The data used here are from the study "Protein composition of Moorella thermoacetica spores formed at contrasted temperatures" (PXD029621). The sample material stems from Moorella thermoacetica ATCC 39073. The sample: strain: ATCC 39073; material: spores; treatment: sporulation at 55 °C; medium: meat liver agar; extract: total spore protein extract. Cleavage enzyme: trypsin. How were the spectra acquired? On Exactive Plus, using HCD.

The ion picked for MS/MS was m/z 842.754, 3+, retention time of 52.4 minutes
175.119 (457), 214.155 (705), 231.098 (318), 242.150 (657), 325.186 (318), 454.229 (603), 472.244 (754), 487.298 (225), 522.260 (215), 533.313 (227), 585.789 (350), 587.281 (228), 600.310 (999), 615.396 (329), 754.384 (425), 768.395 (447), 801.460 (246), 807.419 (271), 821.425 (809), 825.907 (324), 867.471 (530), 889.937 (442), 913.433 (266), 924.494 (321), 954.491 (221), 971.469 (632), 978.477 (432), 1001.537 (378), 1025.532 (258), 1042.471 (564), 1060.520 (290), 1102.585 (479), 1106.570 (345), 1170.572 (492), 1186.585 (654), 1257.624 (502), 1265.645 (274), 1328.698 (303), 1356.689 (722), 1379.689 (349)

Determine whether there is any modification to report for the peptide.
Yes, the following: oxidation on M20.

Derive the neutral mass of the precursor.
2525.240 Da, from (m/z − 1.00728) × 3.

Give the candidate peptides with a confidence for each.
VRSEQPGIGFDAVKEEYVDM(ox)IK (secure)

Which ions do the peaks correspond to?
325.186 is internal PGIG, 522.260 is y4, 585.789 is y9^2+, 587.281 is internal PGIGFD, 600.310 is b5, 754.384 is b7, 807.419 is b15^2+, 821.425 is p-CH4SO^3+, 867.471 is b8, 913.433 is y7, 924.494 is b9, 978.477 is y8-CH4SO, 1042.471 is y8, 1060.520 is b19^2+, 1106.570 is y9-CH4SO, 1170.572 is y9, 1186.585 is b11, 1257.624 is b12, 1328.698 is a13, 1356.689 is b13

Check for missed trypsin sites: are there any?
2 skipped, after R2 and K14.

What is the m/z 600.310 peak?
The peak at m/z 600.310 is b5: the first 5 residues (VRSEQ), charge 1+.

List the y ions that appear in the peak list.
y4, y7, y8 and y9.

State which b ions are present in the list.
b5, b7, b8, b9, b11, b12, b13, b15 and b19.